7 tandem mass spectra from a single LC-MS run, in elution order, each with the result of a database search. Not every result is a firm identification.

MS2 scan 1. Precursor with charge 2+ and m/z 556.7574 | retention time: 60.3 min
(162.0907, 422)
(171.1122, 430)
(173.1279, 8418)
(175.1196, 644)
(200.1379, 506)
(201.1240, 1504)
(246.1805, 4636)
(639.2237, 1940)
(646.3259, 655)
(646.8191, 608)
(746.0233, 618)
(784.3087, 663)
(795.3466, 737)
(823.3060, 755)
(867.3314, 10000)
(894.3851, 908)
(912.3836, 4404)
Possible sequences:
1) TVEGDDIDVK with a sodium ion in place of a proton (+21.982 Da) (unlocalised) (0.40)
Neutral mass: 1111.500 Da
Explained peaks: b8 867.33, a2 173.13, y2 246.18, y8 912.38, b6 639.22, b2 201.12, y8-H2O 894.39

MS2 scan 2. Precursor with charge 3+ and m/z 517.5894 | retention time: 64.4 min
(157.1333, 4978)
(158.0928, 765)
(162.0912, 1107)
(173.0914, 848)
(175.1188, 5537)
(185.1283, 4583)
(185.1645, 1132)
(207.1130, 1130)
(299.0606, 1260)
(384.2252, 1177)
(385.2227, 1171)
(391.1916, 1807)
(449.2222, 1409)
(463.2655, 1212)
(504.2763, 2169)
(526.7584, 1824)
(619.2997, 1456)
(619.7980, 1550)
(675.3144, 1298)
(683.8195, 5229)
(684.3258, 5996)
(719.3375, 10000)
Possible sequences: none found
Neutral mass: 1549.746 Da

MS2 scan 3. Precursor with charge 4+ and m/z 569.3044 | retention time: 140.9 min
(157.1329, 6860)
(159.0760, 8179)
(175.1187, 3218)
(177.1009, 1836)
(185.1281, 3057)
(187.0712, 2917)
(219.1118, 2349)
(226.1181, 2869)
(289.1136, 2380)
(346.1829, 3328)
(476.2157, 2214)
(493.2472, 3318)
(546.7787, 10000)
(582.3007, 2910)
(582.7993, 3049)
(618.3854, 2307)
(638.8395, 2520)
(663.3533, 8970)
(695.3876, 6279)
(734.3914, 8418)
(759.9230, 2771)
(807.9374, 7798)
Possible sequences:
1) ALFAEQPQLIAPGGNAYTSR(+14.02)R (0.30)
Neutral mass: 2273.188 Da
Explained peaks: y10²⁺ 546.78, y15²⁺ 807.94, a2 157.13, y13²⁺ 695.39, y1 175.12, b2 185.13, y11²⁺ isotope 582.80, y11²⁺ 582.30, internal-QP 226.12, y12²⁺ 638.84, internal-FA 219.11, internal-FAEQ 476.22

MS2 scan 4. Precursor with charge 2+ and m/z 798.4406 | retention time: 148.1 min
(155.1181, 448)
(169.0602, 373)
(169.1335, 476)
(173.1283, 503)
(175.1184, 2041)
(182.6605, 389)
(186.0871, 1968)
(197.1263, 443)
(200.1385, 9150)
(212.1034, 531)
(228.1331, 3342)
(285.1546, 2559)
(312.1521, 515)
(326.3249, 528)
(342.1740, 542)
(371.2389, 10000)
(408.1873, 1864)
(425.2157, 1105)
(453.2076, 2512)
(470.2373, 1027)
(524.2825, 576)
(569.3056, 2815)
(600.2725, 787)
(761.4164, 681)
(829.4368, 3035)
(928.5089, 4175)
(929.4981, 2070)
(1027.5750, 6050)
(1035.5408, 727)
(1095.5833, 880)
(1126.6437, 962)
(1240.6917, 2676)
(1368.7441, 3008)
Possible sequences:
1) (+57.02)-GLGANVIVTEVDPVR (0.50)
Neutral mass: 1594.867 Da
Explained peaks: y3 371.24, a2 200.14, y9 1027.58, b2 228.13, y13 1368.74, b6 569.31, y11 1240.69, b3 285.15, b5-NH3 453.21, y1 175.12, internal-AN 186.09, b5 470.24, y10 1126.64, internal-GANV 342.17, internal-VDP 312.15, internal-PV-CO 169.13, internal-PV 197.13

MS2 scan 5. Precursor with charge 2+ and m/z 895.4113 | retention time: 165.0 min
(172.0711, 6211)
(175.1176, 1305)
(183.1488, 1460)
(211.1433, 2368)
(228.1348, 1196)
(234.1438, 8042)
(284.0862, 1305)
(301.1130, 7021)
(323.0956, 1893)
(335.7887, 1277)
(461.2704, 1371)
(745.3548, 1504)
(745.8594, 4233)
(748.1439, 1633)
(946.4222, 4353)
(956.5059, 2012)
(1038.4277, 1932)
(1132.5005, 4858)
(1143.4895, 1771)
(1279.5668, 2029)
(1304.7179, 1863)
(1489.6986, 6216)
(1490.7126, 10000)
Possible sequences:
1) DGQPLFWGDGYANLSK with a sodium ion in place of a proton (+21.982 Da); the site is not settled (0.40)
Neutral mass: 1788.808 Da
Explained peaks: y13 isotope 1490.71, y2 234.14, b3 301.11, y13 1489.70, y10 1132.50, y9 946.42, internal-PL 211.14, y11 1279.57, b9 1038.43, y13²⁺ 745.35, internal-PL-CO 183.15, y4 461.27, b3-NH3 284.09, internal-NL 228.13

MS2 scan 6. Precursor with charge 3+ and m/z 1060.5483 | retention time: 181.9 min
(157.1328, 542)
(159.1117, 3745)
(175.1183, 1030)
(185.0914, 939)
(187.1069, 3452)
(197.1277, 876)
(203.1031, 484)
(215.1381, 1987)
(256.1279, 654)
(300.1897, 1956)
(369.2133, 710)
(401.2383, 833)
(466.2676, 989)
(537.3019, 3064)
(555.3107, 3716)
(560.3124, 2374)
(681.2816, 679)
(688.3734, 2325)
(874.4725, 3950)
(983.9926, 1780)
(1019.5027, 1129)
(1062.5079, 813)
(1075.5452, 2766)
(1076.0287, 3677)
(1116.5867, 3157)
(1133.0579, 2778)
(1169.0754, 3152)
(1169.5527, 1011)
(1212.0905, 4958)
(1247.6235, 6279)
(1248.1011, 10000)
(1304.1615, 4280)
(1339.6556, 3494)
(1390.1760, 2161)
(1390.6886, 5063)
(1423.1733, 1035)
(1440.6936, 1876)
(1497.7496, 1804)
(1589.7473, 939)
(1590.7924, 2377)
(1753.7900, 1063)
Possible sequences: no confident match
Neutral mass: 3178.623 Da

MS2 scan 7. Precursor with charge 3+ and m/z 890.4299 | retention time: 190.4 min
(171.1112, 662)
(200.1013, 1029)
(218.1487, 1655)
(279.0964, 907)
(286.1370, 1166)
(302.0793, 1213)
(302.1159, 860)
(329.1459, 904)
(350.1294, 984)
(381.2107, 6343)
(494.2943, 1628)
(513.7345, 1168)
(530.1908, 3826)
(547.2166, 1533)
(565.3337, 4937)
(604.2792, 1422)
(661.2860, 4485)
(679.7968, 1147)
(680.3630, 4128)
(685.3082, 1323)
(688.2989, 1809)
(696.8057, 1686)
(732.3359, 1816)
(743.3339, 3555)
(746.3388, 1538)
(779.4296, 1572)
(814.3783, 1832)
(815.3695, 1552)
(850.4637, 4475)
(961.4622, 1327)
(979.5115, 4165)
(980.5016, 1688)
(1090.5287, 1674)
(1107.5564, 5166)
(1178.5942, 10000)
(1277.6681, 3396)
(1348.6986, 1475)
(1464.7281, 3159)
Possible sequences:
1) M(+15.99)EAAE(-18.01)KLASNYDAVAQEAVDAIYAK (0.30)
2) M(+15.99)E(-18.01)AAEKLASNYDAVAQEAVDAIYAK (0.30)
3) M(+15.99)EAAEKLASNYD(-18.01)AVAQEAVDAIYAK (0.20)
4) M(+15.99)EAAEKLAS(-18.01)NYDAVAQEAVDAIYAK (0.10)
Neutral mass: 2668.268 Da
Explained peaks for the leading candidate: y11 1178.59, y3 381.21, y10 1107.56, y5 565.33, b12²⁺ 661.29, y8 850.46, y9 979.51, y6 680.36, b5 530.19, y12 1277.67, b13-NH3²⁺ 688.30, b13²⁺ 696.81, y10-NH3 1090.53, y2 218.15, y4 494.29, y7 779.43, b14²⁺ 746.34, y13 1348.70, b10-NH3²⁺ 513.73, internal-DAV 286.14, internal-AQ 200.10, internal-YD 279.10, internal-AQE 329.15, internal-AV 171.11

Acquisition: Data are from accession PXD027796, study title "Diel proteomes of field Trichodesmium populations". The peptides result from digestion with trypsin. Instrument of acquisition: Q Exactive HF.